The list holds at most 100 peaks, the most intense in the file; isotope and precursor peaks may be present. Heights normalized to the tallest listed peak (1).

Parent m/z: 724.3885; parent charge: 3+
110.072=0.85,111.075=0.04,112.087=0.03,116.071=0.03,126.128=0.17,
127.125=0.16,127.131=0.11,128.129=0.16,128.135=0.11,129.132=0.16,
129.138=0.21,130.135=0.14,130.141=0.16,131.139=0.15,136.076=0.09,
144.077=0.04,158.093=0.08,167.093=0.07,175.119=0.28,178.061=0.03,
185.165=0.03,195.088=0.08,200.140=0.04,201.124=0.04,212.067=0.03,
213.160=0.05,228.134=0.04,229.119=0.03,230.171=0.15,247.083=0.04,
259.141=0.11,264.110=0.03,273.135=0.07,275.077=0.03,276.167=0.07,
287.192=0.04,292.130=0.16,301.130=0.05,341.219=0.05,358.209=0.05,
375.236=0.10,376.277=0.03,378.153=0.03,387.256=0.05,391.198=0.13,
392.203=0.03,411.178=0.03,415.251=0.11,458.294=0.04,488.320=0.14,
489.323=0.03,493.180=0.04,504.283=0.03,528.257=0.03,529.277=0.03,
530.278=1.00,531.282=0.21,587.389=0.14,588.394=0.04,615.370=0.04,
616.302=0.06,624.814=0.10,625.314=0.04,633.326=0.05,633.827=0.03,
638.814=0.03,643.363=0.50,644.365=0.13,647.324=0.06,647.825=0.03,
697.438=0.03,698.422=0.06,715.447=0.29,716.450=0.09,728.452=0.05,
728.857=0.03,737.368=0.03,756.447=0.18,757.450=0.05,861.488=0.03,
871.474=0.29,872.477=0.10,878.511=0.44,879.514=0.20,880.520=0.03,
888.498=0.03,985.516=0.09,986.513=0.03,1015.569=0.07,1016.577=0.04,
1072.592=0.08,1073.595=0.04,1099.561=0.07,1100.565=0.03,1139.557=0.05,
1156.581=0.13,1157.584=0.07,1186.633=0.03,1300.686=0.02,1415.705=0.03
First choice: [TMT6plex]-GQDLIDNNGHYQVIVTR [near certain, 99%]
Modified residues: a TMT 6/10/11-plex tag on the N-terminus
Elemental formula: C91[13C]4H152N27[15N]O30
Bond coverage: 16 of 16
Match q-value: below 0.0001
Source protein: Titin (Ttn, A2ASS6)
Organism: Mus musculus
Measured neutral mass: 2170.144 Da
Order taken from the database: none
Annotated peaks:
* 175.119 = y1
* 276.167 = y2
* 375.236 = y3
* 488.320 = y4
* 587.389 = y5
* 715.447 = y6
* 878.511 = y7
* 1015.569 = y8
* 1072.592 = y9
* 1186.633 = y10
* 1300.686 = y11
* 1415.705 = y12
* 287.192 = b1
* 415.251 = b2
* 530.278 = b3
* 643.363 = b4
* 756.447 = b5
* 871.474 = b6
* 985.516 = b7
* 1099.561 = b8
* 1156.581 = b9
* 647.324 = b10++
* 728.857 = b11++
* 158.093 = y1-NH3
* 259.141 = y2-NH3
* 358.209 = y3-NH3
* 697.438 = y6-H2O
* 698.422 = y6-NH3
* 861.488 = y7-NH3
* 1139.557 = b9-NH3
* 638.814 = b10-NH3++
* 387.256 = a2
* 615.370 = a4
* 728.452 = a5
* 167.093 = internal-GH-CO
* 185.165 = internal-VI-CO
* 195.088 = internal-GH
* 200.140 = internal-QV-CO
* 201.124 = internal-VT
* 213.160 = internal-VI
* 228.134 = internal-QV
* 229.119 = internal-DL
* 273.135 = internal-HY-CO
* 292.130 = internal-YQ
* 301.130 = internal-HY
* 341.219 = internal-QVI
* 391.198 = internal-YQV
* 504.283 = internal-YQVI
* 528.257 = internal-HYQV
* 110.072 = imm. H
* 112.087 = imm. R-NH3
* 136.076 = imm. Y
* 230.171 = tag ion
* 126.128 = tag reporter
* 127.125 = tag reporter
* 127.131 = tag reporter
* 128.129 = tag reporter
* 128.135 = tag reporter
* 129.132 = tag reporter
* 129.138 = tag reporter
* 130.135 = tag reporter
* 130.141 = tag reporter
* 131.139 = tag reporter
* 111.075 = imm. H isotope
* 392.203 = internal-YQV isotope
* 489.323 = y4 isotope
* 531.282 = b3 isotope
* 588.394 = y5 isotope
* 644.365 = b4 isotope
* 647.825 = b10++ isotope
* 716.450 = y6 isotope
* 757.450 = b5 isotope
* 872.477 = b6 isotope
* 879.514 = y7 isotope
* 880.520 = y7 2nd isotope
* 986.513 = b7 isotope
* 1016.577 = y8 isotope
* 1073.595 = y9 isotope
* 1100.565 = b8 isotope
* 1157.584 = b9 isotope

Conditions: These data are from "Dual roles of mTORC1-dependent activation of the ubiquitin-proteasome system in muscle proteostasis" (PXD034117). Biological source: Mus musculus. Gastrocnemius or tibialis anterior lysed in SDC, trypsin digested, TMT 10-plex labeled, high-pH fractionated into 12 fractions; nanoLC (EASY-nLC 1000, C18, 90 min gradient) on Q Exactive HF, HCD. The sample: material: skeletal muscle. Digestion of the proteins employed trypsin. Note that the instrument was Q Exactive HF.